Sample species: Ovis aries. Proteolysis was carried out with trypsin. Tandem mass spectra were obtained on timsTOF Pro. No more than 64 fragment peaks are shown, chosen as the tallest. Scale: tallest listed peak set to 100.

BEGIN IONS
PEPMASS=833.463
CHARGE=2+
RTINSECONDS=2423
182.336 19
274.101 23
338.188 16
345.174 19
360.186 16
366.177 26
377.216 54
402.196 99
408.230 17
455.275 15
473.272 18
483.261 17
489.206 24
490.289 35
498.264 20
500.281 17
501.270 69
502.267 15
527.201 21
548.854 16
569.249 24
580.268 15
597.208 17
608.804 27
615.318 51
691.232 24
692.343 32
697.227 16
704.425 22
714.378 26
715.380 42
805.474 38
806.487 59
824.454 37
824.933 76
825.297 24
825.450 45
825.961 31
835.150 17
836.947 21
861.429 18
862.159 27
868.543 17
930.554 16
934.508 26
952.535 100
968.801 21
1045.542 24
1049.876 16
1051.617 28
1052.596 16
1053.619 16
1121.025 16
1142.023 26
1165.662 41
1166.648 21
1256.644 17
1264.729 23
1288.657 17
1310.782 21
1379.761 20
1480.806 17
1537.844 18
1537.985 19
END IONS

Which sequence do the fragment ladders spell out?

At charge 2+, a precursor m/z of 833.463 gives a neutral mass of 1664.911 Da.

The y-ion series, read from the C-terminus, with a start of 19.018 (water plus a proton):
y(n) 377.216: +358.198 = an open gap
y(n) 490.289: +113.073 = L/I
y(n) 704.425: +214.136 = a gap that fits L/I + T (order open)
y(n) 805.474: +101.049 = T
y(n) 952.535: +147.061 = F
y(n) 1051.617: +99.082 = V
y(n) 1165.662: +114.045 = N
y(n) 1264.729: +99.067 = V
y(n) 1379.761: +115.032 = D
y(n) 1480.806: +101.045 = T
y(n) 1537.844: +57.038 = G
From: last y ion; to: whole peptide (MH+); difference: 128.07 = K

The b ladder begins at 1.007 (a proton) and is read from the N-terminus:
b(n) 402.196: +401.189 = an open gap
b(n) 501.270: +99.074 = V
b(n) 615.318: +114.048 = N
b(n) 714.378: +99.060 = V

Reading, N- to C-terminus: KGTDVNVFT{214.136}L{358.198} (unresolved stretches are given as masses). Mass does not tell L from I, so L stands for either.

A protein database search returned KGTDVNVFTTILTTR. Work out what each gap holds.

214.136: TI, 214.132 by calculation
358.198: TTR, 358.196 by calculation
Whole peptide: calculated 1664.910 Da, measured 1664.911.

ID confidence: 99%
Fragment ions: 377.216 y(3), 490.289 y(4), 704.425 y(6), 805.474 y(7), 952.535 y(8), 1051.617 y(9), 1165.662 y(10), 1264.729 y(11), 1379.761 y(12), 1480.806 y(13), 1537.844 y(14), 402.196 b(4), 501.270 b(5), 615.318 b(6), 714.378 b(7), 360.186 y(3)-NH3, 473.272 y(4)-NH3, 483.261 b(5)-H2O, 1045.542 b(10)-H2O, 824.454 p-H2O++, 824.933 p-NH3++